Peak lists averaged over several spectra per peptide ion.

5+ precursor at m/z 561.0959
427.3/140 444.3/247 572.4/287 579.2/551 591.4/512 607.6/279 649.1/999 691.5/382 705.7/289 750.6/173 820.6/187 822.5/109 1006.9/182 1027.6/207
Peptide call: ALN(deam)EHHVLLEGTLLKPNMVTPGSDSK (doubtful) / ALNEHHVLLEGTLLKPN(deam)MVTPGSDSK (doubtful)
Localization is not certain.
Assigned peaks, assuming the first:
y7 691.5
b10++ 579.2
b18++ 1006.9
y6-H2O 572.4

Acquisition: The sample under study is from Zea mays. MS2 fragmentation method: HCD. The fragment scans are low resolution (about ±0.5 m/z).